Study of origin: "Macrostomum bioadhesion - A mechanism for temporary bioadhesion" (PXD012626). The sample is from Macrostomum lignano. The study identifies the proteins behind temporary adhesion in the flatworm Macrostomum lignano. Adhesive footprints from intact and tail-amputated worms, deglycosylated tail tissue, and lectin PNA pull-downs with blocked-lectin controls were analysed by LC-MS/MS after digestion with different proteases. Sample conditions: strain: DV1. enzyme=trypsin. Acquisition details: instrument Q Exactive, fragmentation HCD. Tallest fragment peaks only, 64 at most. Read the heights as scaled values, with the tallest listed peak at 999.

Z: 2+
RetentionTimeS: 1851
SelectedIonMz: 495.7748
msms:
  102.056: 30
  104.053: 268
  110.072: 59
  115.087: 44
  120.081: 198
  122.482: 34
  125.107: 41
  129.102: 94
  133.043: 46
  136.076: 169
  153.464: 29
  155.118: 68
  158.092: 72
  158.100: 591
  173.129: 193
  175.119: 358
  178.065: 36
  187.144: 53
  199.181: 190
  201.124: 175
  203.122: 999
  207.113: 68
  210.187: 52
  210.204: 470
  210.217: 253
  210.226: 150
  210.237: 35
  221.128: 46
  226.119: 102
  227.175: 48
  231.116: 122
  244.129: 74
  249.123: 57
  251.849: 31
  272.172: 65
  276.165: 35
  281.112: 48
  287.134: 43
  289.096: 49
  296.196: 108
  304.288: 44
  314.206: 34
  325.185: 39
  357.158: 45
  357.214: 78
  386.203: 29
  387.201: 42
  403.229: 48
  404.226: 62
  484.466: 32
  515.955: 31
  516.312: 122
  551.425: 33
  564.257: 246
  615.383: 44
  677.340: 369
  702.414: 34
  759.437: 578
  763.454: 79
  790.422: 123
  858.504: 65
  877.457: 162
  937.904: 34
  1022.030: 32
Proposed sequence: LSILC[Carbamidomethyl]QTR
Chance of being right: 0.99
Chemical formula: C41H75N13O13S; Monoisotopic mass: 989.5328 Da; Precursor error: +2.3 ppm; Matched intensity: 25%; Backbone bonds with an ion: 7 of 7; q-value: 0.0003; Order taken from the database: none
Peaks accounted for: {"C(cam) immonium": 133.043, "y1-NH3": 158.092, "a2": 173.129, "y1": 175.119, "b2": 201.124, "y2": 276.165, "b3-H2O": 296.196, "b3": 314.206, "y3-NH3": 387.201, "y3": 404.226, "y4": 564.257, "y5": 677.340, "y6": 790.422, "y7": 877.457}